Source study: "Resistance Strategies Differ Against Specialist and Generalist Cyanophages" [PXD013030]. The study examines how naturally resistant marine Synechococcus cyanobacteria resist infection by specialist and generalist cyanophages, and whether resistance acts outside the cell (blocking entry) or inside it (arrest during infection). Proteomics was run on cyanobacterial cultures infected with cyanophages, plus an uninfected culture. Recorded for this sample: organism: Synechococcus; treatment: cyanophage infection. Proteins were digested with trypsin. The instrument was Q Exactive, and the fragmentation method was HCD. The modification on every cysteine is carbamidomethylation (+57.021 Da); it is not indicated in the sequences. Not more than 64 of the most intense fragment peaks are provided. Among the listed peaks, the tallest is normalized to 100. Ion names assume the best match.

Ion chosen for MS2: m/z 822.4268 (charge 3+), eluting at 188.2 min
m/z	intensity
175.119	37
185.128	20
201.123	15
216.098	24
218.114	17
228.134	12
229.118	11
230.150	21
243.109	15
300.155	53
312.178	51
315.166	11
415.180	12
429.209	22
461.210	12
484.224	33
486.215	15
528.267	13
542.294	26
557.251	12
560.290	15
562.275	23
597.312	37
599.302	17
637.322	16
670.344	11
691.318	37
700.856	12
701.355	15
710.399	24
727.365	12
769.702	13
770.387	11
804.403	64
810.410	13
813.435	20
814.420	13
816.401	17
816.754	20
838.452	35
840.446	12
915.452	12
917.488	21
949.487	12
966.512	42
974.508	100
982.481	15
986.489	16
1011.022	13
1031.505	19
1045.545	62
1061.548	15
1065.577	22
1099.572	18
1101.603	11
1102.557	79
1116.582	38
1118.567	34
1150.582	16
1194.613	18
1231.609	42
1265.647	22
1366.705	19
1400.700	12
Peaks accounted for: 300.155 (int AEV), 312.178 (y2+), 966.512 (y8+), 597.312 (y5+), 175.119 (y1+), 838.452 (y7+), 1118.567 (y21++), 484.224 (y4+), 710.399 (y6+), 1065.577 (y9+), 1265.647 (y11+), 230.150 (b2+), 816.754 (parent-NH3+++), 1366.705 (y12+), 1099.572 (b11+), 1194.613 (y10+), 986.489 (b10+), 1061.548 (y20++), 701.355 (b7+), 1011.022 (y19++), 814.420 (b16++), 949.487 (y8-NH3+), 700.856 (b14++), 915.452 (b9+), 1400.700 (b14+)
What it could be: {"TKNTAGQDVALTAEVQQLLGDHR": 0.99}
Formula: C103H173N33O37 | Theoretical neutral mass: 2464.2670 Da | Precursor error: -3.4 ppm | Backbone bonds with an ion: 17 of 22 | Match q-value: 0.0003 | Measured neutral mass: 2464.259 Da | Residues whose order the peaks leave open: T1-K2, A5-Q7, D8-V9, G20-D21